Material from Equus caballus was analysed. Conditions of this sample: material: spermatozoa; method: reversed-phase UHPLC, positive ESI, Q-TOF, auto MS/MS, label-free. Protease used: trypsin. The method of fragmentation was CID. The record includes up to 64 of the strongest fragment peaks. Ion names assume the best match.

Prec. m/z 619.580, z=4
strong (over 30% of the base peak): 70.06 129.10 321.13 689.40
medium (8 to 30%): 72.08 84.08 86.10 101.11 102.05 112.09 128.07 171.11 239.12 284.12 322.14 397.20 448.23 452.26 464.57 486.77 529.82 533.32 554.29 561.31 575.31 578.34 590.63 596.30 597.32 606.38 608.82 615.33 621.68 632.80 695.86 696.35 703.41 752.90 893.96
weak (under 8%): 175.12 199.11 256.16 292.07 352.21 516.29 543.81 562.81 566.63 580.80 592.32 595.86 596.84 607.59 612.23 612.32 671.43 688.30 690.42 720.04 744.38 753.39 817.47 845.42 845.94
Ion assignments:
- y1 +R, 175.12
- y5, 575.31
- y6 +K, 703.41
- y6²⁺, 352.21
- y8²⁺ +SL, 452.26
- y12²⁺, 695.86
- y15²⁺ +GEL, 845.42
- y16²⁺ +P, 893.96
- y16³⁺, 596.30
- b4, 448.23
- b5 +L, 561.31
- b6 +K, 689.40
- b9²⁺ +PGE, 486.77
- a5, 533.32
- parent-NH3⁴⁺, 615.33
- int. PGE, 284.12
- int. PGEL, 397.20
- int. PTC(cam)ESL, 688.30
- imm(P), 70.06
- imm(K-NH3), 84.08
- imm(L/I), 86.10
- imm(K), 101.11
- imm(E), 102.05
- y12²⁺ isotope, 696.35
Ranked matches:
1. RYAGLKPGELPTC(cam)ESLKDTIAR (fairly high, 90%)
Modifications: carbamidomethylation on C13 | Elemental formula: C107H179N31O34S | Intensity explained: 47% | Cleavages seen: 10 of 21 | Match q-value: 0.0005 | Protein: Phosphoglycerate mutase (PGAM2, A0A9L0TKB5) | Location: 141-162 | Organism: Equus caballus | Neutral mass: 2474.291 Da | Order not shown by the fragments: R1-G4, G8-E9, P11-E14, S15-L16, D18-A21